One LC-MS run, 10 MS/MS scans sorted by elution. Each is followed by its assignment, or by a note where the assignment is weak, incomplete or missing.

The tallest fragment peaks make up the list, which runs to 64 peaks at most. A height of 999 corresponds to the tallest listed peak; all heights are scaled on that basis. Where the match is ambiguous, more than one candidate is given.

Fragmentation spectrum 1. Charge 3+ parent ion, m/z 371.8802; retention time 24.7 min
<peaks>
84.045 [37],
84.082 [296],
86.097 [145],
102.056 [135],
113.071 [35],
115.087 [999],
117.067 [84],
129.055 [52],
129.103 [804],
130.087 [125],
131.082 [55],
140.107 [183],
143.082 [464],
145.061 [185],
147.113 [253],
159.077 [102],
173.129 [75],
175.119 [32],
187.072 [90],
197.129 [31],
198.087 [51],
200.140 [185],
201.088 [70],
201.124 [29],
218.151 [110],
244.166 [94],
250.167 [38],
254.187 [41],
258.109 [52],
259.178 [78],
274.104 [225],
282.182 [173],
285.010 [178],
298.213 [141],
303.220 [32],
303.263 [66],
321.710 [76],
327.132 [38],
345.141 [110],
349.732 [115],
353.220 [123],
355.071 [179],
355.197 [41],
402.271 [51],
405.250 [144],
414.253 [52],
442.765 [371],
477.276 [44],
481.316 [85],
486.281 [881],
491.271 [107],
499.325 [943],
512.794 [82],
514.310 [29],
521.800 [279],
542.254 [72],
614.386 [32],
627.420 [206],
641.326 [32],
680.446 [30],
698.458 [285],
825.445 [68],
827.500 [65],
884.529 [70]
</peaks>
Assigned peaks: 84.045 E-H2O immonium; 84.082 K-NH3 immonium; 102.056 E immonium; 115.087 a2; 117.067 int(SG-CO); 129.103 y1-H2O; 130.087 y1-NH3; 131.082 int(AS-CO); 143.082 b2; 145.061 int(SG); 147.113 y1; 159.077 int(AS); 187.072 int(GE); 200.140 y2-H2O; 201.088 int(EA); 201.124 y2-NH3; 218.151 y2; 250.167 y4^2; 254.187 int(PK[+56.0262]-CO); 258.109 int(GEA); 274.104 int(SGE); 282.182 int(PK[+56.0262]); 345.141 int(ASGE); 349.732 y6^2; 353.220 int(PK[+56.0262]A); 402.271 y3; 405.250 y7-H2O^2; 414.253 y7^2; 442.765 y8^2; 477.276 y9-H2O^2; 481.316 y4-H2O; 486.281 y9^2; 499.325 y4; 512.794 y10-H2O^2; 521.800 y10^2; 627.420 y5; 698.458 y6; 827.500 y7; 884.529 y8
Proposed peptides:
* AASGEAKPK[+56.0262]AK | probable, 90%
Chemical formula: C48H84N14O16; Theoretical neutral mass: 1112.6190 Da; Intensity explained: 82%

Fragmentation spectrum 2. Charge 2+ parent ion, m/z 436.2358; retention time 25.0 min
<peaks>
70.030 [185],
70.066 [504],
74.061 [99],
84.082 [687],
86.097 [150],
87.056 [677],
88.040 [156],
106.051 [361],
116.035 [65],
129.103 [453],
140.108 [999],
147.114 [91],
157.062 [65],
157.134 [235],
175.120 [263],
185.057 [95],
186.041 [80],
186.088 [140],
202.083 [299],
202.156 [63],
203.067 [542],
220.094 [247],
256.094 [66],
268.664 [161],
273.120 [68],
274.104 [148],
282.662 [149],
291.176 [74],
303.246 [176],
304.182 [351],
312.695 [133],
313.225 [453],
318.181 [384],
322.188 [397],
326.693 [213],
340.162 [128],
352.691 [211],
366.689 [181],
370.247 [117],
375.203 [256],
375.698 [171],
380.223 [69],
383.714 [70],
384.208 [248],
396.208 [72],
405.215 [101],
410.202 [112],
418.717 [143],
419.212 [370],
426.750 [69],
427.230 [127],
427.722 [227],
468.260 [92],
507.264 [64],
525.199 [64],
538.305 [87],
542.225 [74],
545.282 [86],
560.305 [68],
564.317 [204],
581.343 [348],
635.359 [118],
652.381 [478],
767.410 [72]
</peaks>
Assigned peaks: 70.066 P immonium; 84.082 K-NH3 immonium; 87.056 N immonium; 88.040 y1-H2O; 106.051 y1; 186.088 int(NA); 202.083 y2-H2O; 203.067 y2-NH3; 220.094 y2; 273.120 y3-H2O; 274.104 y3-NH3; 282.662 b5-NH3^2; 291.176 b5^2; 313.225 b2; 318.181 b6-NH3^2; 326.693 b6^2; 340.162 int(GPNA); 370.247 b3; 375.203 b7-NH3^2; 383.714 b7^2; 427.230 precursor-H2O^2; 427.722 precursor-NH3^2; 542.225 y6-NH3; 564.317 b5-NH3; 581.343 b5; 635.359 b6-NH3; 652.381 b6
Proposed peptides:
* KK[+56.0262]GPNANS | probable, 85%
* K[+56.0262]KGPNANS | outside chance, 5%
Chemical formula: C36H62N12O13; Theoretical neutral mass: 870.4559 Da; Intensity explained: 53%; Organism: Homo sapiens

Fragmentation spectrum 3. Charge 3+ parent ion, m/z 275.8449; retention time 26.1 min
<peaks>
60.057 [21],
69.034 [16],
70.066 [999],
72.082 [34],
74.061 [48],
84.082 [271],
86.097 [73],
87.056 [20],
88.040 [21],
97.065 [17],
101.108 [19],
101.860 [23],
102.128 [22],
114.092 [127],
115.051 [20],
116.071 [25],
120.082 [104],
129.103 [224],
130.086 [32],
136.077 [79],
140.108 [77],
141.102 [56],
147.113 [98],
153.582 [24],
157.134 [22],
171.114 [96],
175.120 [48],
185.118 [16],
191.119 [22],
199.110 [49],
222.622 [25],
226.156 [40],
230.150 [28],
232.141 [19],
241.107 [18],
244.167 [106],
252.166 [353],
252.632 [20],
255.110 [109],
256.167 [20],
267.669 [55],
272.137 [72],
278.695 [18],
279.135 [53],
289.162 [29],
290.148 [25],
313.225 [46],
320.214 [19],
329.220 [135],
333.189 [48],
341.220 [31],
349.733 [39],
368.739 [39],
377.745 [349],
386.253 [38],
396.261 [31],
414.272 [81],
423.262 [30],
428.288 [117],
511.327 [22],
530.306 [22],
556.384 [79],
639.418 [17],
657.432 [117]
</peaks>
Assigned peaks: 70.066 P immonium; 74.061 y1^2; 84.082 K-NH3 immonium; 101.108 K immonium; 129.103 y1-H2O; 130.086 y1-NH3; 141.102 a2; 147.113 y1; 171.114 int(PT-CO); 199.110 int(PT); 226.156 y2-H2O; 230.150 int(TK); 244.167 y2; 252.166 y6^3; 278.695 y4^2; 313.225 int(KK[+56.0262]); 320.214 y5-H2O^2; 329.220 y5^2; 368.739 y6-H2O^2; 377.745 y6^2; 396.261 int(TKK[+56.0262]-H2O); 414.272 int(TKK[+56.0262]); 428.288 y3; 511.327 int(PTKK[+56.0262]); 556.384 y4; 639.418 y5-H2O; 657.432 y5
Proposed peptides:
* APTKK[+56.0262]PK | probable, 90%
Chemical formula: C38H68N10O10; Theoretical neutral mass: 824.5120 Da; Intensity explained: 70%; Organism: Homo sapiens

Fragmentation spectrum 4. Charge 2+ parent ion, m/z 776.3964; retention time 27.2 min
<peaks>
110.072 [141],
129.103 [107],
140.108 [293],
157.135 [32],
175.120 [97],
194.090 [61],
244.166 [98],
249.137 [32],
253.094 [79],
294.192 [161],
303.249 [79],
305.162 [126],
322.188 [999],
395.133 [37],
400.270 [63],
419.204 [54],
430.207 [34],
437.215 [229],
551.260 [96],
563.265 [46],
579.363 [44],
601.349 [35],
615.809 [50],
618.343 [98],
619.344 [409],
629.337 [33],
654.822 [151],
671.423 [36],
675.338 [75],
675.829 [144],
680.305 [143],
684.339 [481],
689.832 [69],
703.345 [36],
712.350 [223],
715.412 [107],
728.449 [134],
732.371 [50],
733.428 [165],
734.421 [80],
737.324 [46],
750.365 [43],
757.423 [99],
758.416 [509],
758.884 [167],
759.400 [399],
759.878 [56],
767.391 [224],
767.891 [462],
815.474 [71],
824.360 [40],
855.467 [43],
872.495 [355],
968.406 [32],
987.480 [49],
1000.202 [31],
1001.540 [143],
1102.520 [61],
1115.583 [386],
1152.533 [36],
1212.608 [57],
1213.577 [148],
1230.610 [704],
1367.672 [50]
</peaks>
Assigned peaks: 110.072 H immonium; 129.103 y1-H2O; 157.135 a1; 244.166 y2; 253.094 int(HD); 294.192 a2; 305.162 b2-NH3; 322.188 b2; 400.270 y3; 419.204 b3-H2O; 437.215 b3; 551.260 b4; 615.809 y11^2; 654.822 b11^2; 671.423 y5; 675.338 y12-H2O^2; 675.829 y12-NH3^2; 680.305 b5; 684.339 y12^2; 703.345 b12^2; 728.449 y6; 737.324 b6; 767.391 precursor-H2O^2; 767.891 precursor-NH3^2; 815.474 y7; 824.360 b7; 855.467 y8-NH3; 872.495 y8; 968.406 b9; 1001.540 y9; 1115.583 y10; 1152.533 b10; 1212.608 y11-H2O; 1213.577 y11-NH3; 1230.610 y11; 1367.672 y12
Proposed peptides:
* K[+56.0262]HDNEGSGSK[+56.0262]RPK | probable, 90%
Chemical formula: C64H106N22O23; Theoretical neutral mass: 1550.7801 Da; Intensity explained: 65%; Organism: Homo sapiens

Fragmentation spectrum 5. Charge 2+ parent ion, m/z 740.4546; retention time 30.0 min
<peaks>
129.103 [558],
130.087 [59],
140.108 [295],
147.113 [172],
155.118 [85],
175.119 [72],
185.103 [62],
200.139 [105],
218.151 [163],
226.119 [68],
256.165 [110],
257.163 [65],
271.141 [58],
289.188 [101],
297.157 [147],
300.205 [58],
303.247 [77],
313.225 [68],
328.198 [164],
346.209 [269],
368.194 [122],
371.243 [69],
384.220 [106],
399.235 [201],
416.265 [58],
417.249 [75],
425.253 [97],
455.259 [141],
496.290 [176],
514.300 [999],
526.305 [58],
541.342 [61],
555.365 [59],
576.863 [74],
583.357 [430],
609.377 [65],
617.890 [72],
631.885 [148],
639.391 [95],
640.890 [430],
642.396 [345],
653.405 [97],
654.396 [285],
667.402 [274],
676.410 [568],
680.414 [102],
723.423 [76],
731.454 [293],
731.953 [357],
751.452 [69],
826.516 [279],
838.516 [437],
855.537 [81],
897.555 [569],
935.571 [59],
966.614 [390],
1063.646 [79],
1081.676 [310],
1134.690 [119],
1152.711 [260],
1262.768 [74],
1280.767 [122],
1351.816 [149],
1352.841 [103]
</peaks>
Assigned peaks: 129.103 y1-H2O; 130.087 y1-NH3; 147.113 y1; 200.139 b2; 218.151 y2; 226.119 int(PAG); 257.163 b3; 271.141 int(AGAA); 289.188 y3; 297.157 int(PAGA); 300.205 a4; 328.198 b4; 346.209 y4; 368.194 int(PAGAA); 371.243 a5; 399.235 b5; 417.249 y5; 514.300 y6; 555.365 a6; 583.357 b6; 642.396 y7; 680.414 b7
Proposed peptides:
* KAGAAK[+56.0262]PRKPAGAAK picked at isotope +2 | favoured, 70%
* K[+56.0262]AGAAKPRKPAGAAK picked at isotope +2 | outside chance, 5%
* something unlisted | outside chance, 25%

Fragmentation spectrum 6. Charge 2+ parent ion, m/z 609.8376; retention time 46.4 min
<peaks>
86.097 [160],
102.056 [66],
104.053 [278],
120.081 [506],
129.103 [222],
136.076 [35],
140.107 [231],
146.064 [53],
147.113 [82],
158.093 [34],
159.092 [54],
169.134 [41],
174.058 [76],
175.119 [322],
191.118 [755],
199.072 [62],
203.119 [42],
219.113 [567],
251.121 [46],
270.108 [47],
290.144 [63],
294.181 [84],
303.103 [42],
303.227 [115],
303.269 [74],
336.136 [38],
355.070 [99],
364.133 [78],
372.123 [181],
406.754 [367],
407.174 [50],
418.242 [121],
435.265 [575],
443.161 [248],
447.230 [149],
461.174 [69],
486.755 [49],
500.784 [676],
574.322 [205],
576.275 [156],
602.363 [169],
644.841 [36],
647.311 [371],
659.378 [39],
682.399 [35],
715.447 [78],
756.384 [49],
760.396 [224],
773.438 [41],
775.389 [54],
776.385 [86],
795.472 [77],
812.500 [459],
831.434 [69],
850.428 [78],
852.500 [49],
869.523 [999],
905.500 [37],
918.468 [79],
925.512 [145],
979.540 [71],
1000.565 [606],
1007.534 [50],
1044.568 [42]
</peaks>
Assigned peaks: 86.097 L/I immonium; 104.053 M immonium; 120.081 F immonium; 158.093 y1-NH3; 175.119 y1; 191.118 a2; 219.113 b2; 290.144 y2; 336.136 int(FMG); 406.754 y6^2; 407.174 b4; 418.242 y3; 435.265 y7^2; 500.784 y8^2; 574.322 y9^2; 602.363 y4; 715.447 y5; 795.472 y6-NH3; 812.500 y6; 852.500 y7-NH3; 869.523 y7; 1000.565 y8
Proposed peptides:
* AFMGPLK[+56.0262]KDR | probable, 90%
Chemical formula: C55H91N15O14S; Theoretical neutral mass: 1217.6591 Da; Intensity explained: 65%; Organism: Homo sapiens

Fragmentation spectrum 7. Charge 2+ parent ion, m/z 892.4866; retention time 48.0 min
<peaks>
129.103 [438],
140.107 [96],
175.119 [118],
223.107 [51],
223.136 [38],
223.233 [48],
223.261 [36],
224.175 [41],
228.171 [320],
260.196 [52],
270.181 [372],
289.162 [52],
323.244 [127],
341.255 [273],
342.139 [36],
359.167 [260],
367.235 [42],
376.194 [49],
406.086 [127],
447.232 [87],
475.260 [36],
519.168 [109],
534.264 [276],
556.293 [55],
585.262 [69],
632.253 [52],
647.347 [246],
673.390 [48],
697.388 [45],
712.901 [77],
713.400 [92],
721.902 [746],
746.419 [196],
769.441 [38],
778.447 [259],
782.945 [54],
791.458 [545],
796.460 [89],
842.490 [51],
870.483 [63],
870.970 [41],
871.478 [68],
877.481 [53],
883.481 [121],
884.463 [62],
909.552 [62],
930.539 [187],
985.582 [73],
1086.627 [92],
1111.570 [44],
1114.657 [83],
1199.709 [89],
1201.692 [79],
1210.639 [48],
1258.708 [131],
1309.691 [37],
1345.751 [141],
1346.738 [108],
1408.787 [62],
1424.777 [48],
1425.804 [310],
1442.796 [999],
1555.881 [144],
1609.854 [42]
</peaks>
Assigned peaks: 175.119 y1; 289.162 y3; 342.139 b3-NH3; 359.167 b3; 376.194 y4; 475.260 y5; 556.293 b10^2; 585.262 b5; 673.390 y7; 713.400 y14^2; 782.945 y15-NH3^2; 791.458 y15^2; 883.481 precursor-H2O^2; 985.582 y10; 1086.627 y11; 1111.570 b10; 1199.709 y12; 1210.639 b11; 1408.787 b13; 1425.804 y14; 1609.854 b16
Proposed peptides:
* SDRPELTGAK[+56.0262]VVVSGGR | probable, 90%
Chemical formula: C75H130N24O26; Theoretical neutral mass: 1782.9588 Da; Intensity explained: 26%; Organism: Homo sapiens

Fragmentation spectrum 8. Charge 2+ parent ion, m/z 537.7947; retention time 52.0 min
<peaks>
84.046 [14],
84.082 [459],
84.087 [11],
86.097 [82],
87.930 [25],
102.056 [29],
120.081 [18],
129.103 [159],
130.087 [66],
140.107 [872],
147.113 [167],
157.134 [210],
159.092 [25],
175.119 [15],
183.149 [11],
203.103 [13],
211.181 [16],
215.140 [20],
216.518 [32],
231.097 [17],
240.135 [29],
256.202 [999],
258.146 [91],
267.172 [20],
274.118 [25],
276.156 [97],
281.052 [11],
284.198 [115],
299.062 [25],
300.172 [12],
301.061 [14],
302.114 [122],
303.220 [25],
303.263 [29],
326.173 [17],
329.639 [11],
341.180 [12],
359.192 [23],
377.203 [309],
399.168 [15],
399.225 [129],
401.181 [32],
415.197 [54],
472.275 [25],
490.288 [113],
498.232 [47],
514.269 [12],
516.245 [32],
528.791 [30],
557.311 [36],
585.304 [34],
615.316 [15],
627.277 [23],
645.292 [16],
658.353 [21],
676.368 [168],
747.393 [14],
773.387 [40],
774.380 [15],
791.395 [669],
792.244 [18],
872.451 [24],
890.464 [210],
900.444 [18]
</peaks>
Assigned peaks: 84.046 E-H2O immonium; 84.082 K-NH3 immonium; 86.097 L/I immonium; 102.056 E immonium; 129.103 y1-H2O; 130.087 y1-NH3; 147.113 y1; 157.134 a1; 159.092 W immonium; 203.103 int(TE-CO); 215.140 int(LT); 231.097 int(TE); 256.202 a2; 258.146 y2-H2O; 267.172 b2-NH3; 274.118 int(DW-CO); 276.156 y2; 284.198 b2; 300.172 int(WL); 302.114 int(DW); 359.192 y3-H2O; 377.203 y3; 399.225 b3; 401.181 int(VDW); 415.197 int(DWL); 472.275 y4-H2O; 490.288 y4; 514.269 int(VDWL); 516.245 int(DWLT); 528.791 precursor-H2O^2; 557.311 a4; 585.304 b4; 658.353 y5-H2O; 676.368 y5; 773.387 y6-H2O; 791.395 y6; 872.451 y7-H2O; 890.464 y7
Proposed peptides:
* K[+56.0262]VDWLTEK | probable, 90%
Chemical formula: C50H79N11O15; Theoretical neutral mass: 1073.5757 Da; Intensity explained: 78%

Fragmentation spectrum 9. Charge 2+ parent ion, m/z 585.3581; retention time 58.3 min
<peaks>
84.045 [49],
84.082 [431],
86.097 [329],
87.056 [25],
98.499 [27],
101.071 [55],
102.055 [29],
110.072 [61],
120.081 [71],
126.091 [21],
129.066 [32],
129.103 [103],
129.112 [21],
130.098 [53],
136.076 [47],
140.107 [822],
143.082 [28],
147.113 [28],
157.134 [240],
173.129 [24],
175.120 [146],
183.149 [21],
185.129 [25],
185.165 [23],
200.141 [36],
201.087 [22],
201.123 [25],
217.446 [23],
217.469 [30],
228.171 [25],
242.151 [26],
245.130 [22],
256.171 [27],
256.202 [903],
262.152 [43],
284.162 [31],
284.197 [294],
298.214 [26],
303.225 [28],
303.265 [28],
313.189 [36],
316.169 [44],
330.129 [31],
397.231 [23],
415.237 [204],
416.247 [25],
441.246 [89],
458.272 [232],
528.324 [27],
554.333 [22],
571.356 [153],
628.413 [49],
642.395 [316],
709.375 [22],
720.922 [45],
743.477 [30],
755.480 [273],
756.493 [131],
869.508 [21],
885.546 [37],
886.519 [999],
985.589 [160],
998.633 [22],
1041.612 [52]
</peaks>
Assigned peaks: 86.097 L/I immonium; 157.134 a1; 175.120 y1; 185.129 int(LA); 245.130 int(ML); 256.202 a2; 284.162 int(PSV); 284.197 b2; 298.214 int(LAL); 313.189 y6-NH3^2; 316.169 int(MLA); 397.231 b3-H2O; 415.237 b3; 441.246 y4-NH3; 458.272 y4; 528.324 b4; 554.333 y5-NH3; 571.356 y5; 642.395 y6; 755.480 y7; 886.519 y8; 985.589 y9
Proposed peptides:
* K[+56.0262]VMLALPSVR | probable, 85%
* something unlisted | outside chance, 15%
Chemical formula: C53H96N14O13S; Theoretical neutral mass: 1168.7002 Da; Intensity explained: 63%; Organism: Homo sapiens

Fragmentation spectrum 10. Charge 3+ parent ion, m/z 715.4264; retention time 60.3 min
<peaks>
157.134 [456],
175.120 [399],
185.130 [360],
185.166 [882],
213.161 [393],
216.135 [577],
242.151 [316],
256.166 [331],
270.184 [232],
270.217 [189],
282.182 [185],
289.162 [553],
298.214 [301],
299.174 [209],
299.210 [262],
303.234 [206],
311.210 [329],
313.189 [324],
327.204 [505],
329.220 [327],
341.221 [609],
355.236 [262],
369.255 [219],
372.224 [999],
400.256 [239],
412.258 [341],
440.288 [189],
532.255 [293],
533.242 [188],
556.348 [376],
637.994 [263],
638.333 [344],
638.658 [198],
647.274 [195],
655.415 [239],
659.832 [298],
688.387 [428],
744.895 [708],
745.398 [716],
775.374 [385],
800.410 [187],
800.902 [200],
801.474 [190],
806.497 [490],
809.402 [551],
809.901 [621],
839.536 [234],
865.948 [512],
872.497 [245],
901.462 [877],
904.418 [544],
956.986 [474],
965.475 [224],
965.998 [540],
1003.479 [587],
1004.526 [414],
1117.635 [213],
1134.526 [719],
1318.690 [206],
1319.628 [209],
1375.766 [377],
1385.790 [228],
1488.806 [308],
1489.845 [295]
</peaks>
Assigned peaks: 216.135 b2; 311.210 b3-H2O; 329.220 b3; 372.224 y4; 400.256 b4; 556.348 y5; 655.415 b7; 688.387 y13^2; 801.474 y15^2; 806.497 y7; 1375.766 y13
Proposed peptides:
* SKLAAAILGGVDQIHIK[+56.0262]PGAK picked at isotope +1 | uncertain, 40%
* something unlisted | uncertain, 60%

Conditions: The sample analysed here came from Homo sapiens. Conditions of this sample: strain: U2OS; material: cells (histone gel bands from total extract). Digestion was done with trypsin. These are HCD spectra acquired on Q Exactive HF.